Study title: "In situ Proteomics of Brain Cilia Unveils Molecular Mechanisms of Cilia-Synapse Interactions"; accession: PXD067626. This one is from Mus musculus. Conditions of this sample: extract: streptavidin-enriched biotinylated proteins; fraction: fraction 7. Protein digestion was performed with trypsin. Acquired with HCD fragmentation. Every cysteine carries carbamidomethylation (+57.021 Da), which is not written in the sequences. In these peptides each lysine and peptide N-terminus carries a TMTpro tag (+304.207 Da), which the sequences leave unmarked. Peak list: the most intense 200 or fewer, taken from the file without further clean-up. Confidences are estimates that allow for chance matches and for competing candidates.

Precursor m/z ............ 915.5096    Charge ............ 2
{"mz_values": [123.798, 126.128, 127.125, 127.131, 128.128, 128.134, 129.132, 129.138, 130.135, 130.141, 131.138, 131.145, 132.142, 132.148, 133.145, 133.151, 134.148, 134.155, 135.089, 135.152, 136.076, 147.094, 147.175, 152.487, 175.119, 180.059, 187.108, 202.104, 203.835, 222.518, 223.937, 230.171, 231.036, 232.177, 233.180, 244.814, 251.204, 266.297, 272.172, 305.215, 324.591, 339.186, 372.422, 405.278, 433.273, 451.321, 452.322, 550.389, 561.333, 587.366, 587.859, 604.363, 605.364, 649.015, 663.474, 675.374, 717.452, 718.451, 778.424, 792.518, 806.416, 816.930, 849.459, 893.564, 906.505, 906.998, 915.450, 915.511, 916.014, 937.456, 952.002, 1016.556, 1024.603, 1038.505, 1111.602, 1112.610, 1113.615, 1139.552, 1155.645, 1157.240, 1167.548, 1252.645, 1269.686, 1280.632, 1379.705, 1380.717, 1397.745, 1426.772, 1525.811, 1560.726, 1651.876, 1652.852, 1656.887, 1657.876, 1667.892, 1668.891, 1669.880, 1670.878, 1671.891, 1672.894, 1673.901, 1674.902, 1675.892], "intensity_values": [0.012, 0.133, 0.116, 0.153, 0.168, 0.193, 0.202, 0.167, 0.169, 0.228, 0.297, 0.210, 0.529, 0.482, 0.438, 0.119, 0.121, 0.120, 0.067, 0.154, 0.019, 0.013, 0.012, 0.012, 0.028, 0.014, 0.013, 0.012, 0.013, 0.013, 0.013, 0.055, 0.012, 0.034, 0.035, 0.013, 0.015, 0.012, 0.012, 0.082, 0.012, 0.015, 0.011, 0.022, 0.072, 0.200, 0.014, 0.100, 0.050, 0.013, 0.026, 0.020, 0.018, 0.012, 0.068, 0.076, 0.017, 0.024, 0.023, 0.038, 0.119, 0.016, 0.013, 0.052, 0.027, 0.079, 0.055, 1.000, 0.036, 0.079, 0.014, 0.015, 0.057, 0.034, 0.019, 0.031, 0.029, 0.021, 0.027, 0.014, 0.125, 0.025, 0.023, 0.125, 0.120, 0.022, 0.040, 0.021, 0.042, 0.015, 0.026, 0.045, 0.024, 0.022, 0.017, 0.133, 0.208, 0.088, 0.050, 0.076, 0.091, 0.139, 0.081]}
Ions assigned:
y1 451.321
y2 550.389
y3 663.474
y4 792.518
y5 893.564
y6 1024.603
y7 1155.645
y8 1269.686
y9 1397.745
b1 433.273
b2 561.333
b3 675.374
b4 806.416
b5 937.456
b6 1038.505
b7 1167.548
b8 1280.632
b9 1379.705
a1 405.278
a4 778.424
a7 1139.552
a8 1252.645
parent-18^2 906.505
parent-17^2 906.998
parent^2 915.511
whole tag 305.215
reporter ion 126.128
reporter ion 127.125
reporter ion 127.131
reporter ion 128.128
reporter ion 128.134
reporter ion 129.132
reporter ion 129.138
reporter ion 130.135
reporter ion 130.141
reporter ion 131.138
reporter ion 131.145
reporter ion 132.142
reporter ion 132.148
reporter ion 133.145
reporter ion 133.151
reporter ion 134.148
reporter ion 134.155
reporter ion 135.152
y1 M+1 452.322
parent^2 M+1 916.014
b9 M+1 1380.717
First choice: QQNMMTEIVK, probability 0.99
Mods: only the fixed ones; Molecular formula: C66[13C]14H138N16[15N]4O23S2; Precursor mass error: +0.6 ppm; Matched intensity: 78%; Cleavages seen: 9 of 9; Protein: Protein diaphanous homolog 2 (Diaph2, O70566); Neutral mass: 1829.005 Da; Order taken from the database: none